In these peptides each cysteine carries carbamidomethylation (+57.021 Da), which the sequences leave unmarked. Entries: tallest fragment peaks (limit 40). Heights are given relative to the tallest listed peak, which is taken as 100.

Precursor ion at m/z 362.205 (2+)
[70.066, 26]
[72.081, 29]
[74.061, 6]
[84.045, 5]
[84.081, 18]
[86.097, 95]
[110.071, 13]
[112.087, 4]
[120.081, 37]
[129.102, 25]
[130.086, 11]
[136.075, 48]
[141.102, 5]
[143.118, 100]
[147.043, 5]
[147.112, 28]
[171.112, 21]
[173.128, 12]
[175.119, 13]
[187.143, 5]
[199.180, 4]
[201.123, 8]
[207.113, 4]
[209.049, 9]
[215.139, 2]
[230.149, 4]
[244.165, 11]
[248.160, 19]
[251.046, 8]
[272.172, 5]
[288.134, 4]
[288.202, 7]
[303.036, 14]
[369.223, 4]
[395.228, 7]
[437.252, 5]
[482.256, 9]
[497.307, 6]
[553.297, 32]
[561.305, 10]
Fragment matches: 147.11 y1; 248.16 y2; 395.23 y3; 482.26 y4; 553.30 y5; 171.11 b2; 129.10 y1-H2O; 130.09 y1-NH3; 230.15 y2-H2O; 143.12 a2; 74.06 T immonium; 84.08 K-NH3 immonium; 86.10 L/I immonium; 120.08 F immonium
Rank 1: GLASFTK
Conf.: confident, 99%
PTMs: none | Chemical formula: C33H54N8O10 | Calculated monoisotopic mass: 722.3963 Da | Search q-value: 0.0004 | Residues the ladder does not order: G1-L2

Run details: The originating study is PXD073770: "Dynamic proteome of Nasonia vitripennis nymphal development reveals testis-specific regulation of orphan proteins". Sample: Nasonia vitripennis. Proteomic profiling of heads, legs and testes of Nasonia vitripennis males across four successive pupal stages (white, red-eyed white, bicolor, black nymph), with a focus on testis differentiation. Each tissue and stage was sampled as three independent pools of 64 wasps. Enzyme used for proteolysis: trypsin. The peptides were measured on Q Exactive HF.